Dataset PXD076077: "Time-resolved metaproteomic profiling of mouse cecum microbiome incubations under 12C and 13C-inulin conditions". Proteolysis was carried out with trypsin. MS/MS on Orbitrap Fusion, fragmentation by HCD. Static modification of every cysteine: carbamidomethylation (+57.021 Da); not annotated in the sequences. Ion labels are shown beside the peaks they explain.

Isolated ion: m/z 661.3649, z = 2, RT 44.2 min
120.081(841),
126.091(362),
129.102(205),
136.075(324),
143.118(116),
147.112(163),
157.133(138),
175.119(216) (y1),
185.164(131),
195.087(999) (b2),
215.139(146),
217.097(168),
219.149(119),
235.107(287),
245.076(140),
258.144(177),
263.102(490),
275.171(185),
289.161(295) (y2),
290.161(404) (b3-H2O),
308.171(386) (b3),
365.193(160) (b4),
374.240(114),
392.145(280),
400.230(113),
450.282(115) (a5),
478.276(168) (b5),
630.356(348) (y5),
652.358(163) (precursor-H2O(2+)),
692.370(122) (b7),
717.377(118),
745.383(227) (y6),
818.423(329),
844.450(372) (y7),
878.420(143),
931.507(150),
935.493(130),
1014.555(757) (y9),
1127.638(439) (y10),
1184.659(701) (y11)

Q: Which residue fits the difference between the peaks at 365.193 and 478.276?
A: Between the peaks lies a gap of 113.083, matching leucine or isoleucine (L/I), for which the residue mass is 113.084.

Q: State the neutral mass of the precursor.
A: 1320.715 Da, obtained as 2 × (m/z − 1.00728).

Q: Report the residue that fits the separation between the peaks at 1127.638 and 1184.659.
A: The step is 57.021; glycine (G) has residue mass 57.021 and matches it.

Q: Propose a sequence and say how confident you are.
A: HGIGIVDIVENR, 99%
Likely interfering peptide: FDELTDDLVQK, 2+, precursor 661.83. Ions: y1 147.112, b2 263.102, y2 275.171, y3 374.240, b3 392.145, y6 717.377, y7 818.423, y8 931.507